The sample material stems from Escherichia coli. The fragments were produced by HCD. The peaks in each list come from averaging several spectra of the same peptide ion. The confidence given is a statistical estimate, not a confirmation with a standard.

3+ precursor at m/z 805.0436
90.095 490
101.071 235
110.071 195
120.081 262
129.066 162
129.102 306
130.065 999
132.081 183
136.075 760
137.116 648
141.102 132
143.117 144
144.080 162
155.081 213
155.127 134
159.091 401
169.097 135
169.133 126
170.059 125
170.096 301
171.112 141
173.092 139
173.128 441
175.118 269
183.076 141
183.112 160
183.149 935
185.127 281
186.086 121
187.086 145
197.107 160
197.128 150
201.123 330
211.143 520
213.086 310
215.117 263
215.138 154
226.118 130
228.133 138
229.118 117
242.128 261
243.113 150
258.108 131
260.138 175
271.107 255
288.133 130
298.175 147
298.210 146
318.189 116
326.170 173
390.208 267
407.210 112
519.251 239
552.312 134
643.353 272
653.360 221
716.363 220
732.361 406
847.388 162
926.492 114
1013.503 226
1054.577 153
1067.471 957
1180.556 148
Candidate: WTPIMSTVM[Carbamidomethyl]EIGYDNVESQR
Conf.: possible
Competing matches: WTPIM[Carbamidomethyl]STVMEIGYDNVESQR (unlikely); WTPIMSTVME[Carbamidomethyl]IGYDNVESQR (unlikely)
Source protein: Maltoporin (lamB, P02943); Protein positions: 341-360
Fragment annotation (top candidate):
101.071,Imm-Q
136.075,Imm-Y
159.091,Imm-W
175.118,y1
288.133,b2
390.208,y3
519.251,y4
732.361,y6
847.388,y7
1067.471,y9
1180.556,y10